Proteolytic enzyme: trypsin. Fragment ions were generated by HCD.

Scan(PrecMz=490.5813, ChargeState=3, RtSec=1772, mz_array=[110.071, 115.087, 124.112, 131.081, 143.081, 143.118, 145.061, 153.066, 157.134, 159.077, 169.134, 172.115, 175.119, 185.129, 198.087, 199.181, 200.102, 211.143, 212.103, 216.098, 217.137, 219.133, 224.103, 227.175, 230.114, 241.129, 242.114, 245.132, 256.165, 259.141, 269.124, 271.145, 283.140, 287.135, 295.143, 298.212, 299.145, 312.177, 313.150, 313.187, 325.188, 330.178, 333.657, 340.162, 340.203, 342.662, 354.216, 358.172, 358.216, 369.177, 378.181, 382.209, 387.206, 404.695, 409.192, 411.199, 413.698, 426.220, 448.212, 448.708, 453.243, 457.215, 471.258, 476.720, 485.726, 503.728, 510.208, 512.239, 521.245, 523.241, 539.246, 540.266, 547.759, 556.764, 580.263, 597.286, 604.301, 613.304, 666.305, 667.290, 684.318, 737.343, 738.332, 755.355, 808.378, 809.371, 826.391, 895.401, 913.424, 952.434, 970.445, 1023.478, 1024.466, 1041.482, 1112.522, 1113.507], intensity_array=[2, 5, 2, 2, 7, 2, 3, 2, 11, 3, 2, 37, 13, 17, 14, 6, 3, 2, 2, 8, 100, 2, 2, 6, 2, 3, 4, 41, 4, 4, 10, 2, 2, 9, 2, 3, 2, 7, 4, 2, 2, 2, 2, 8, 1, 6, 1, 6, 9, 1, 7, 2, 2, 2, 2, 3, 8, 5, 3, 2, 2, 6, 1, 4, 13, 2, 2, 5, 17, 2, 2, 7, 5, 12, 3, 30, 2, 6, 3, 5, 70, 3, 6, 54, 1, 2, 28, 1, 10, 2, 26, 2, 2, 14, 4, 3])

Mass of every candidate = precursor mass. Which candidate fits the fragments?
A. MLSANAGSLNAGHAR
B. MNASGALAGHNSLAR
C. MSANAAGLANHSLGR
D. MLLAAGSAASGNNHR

The answer is D. The matched b and y ions number 3 for A, 2 for B, 1 for C and 23 for D.

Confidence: 0.99
Marked peaks:
mz,ion
175.12,y1
312.18,y2
426.22,y3
540.27,y4
597.29,y5
299.15,y5(2+)
684.32,y6
342.66,y6(2+)
755.36,y7
378.18,y7(2+)
826.39,y8
413.70,y8(2+)
913.42,y9
457.22,y9(2+)
970.45,y10
485.73,y10(2+)
1041.48,y11
521.25,y11(2+)
1112.52,y12
556.76,y12(2+)
613.30,y13(2+)
245.13,b2
358.22,b3
409.19,y3-NH3
523.24,y4-NH3
580.26,y5-NH3
666.31,y6-H2O
667.29,y6-NH3
333.66,y6-H2O(2+)
737.34,y7-H2O
738.33,y7-NH3
369.18,y7-H2O(2+)
808.38,y8-H2O
809.37,y8-NH3
404.70,y8-H2O(2+)
448.21,y9-H2O(2+)
952.43,y10-H2O
476.72,y10-H2O(2+)
1023.48,y11-H2O
512.24,y11-H2O(2+)
547.76,y12-H2O(2+)
604.30,y13-H2O(2+)
340.20,b3-H2O
217.14,a2
115.09,int(AA-CO)
131.08,int(SA-CO)
143.08,int(AA)
145.06,int(GS)
157.13,int(LA-CO)
159.08,int(SA)
185.13,int(LA)
198.09,int(AGS-H2O)
199.18,int(LL-CO)
200.10,int(AAG)
212.10,int(SAA-H2O)
216.10,int(AGS)
227.18,int(LL)
230.11,int(SAA)
256.17,int(LAA)
287.14,int(AAGS)
298.21,int(LLA)
313.19,int(LAAG)
110.07,H immonium